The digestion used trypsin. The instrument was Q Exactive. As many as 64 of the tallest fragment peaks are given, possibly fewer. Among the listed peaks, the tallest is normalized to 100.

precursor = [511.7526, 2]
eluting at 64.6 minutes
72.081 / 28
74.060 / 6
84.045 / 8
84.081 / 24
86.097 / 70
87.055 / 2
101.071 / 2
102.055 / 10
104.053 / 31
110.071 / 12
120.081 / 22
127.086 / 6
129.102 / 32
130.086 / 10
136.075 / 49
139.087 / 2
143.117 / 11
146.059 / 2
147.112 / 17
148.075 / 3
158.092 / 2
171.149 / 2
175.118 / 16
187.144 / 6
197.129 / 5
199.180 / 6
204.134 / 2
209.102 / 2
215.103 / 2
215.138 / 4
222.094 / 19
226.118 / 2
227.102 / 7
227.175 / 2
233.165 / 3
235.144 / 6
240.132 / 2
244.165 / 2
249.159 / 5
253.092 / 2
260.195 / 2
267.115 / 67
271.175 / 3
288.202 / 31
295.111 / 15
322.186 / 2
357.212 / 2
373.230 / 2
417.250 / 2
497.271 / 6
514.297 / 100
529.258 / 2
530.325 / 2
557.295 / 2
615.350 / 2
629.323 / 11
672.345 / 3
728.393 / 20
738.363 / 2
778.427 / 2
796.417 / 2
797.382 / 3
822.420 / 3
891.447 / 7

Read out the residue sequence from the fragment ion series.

Precursor record: m/z 511.7526 | charge 2+ | neutral mass 1021.491 Da.

Stepping through the y ions from the C-terminus, beginning from water plus a proton (19.018):
y1 175.118: +156.100 = R
y2 288.202: +113.084 = L/I
y4 514.297: +226.095 = a gap that could be E + P
y5 629.323: +115.026 = D
y6 728.393: +99.070 = V
y7 891.447: +163.054 = Y
Last y -> MH+ (whole peptide): 131.05 = M

From these steps alone: MYVD(226.095 Da)LR. L = Leu or Ile.

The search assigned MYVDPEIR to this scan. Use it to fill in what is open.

PE accounts for the 226.095 gap (calc. 226.095).
Total: 1021.490 Da calculated, 1021.491 Da from the precursor.

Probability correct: 99%
Fragment ions:
mz,ion
72.081,V immonium
84.045,E-H2O immonium
86.097,L/I immonium
102.055,E immonium
104.053,M immonium
136.075,Y immonium
158.092,y1-NH3
175.118,y1
215.103,int VD
227.102,int PE
267.115,a2
271.175,y2-NH3
288.202,y2
295.111,b2
497.271,y4-NH3
514.297,y4
629.323,y5
728.393,y6
891.447,y7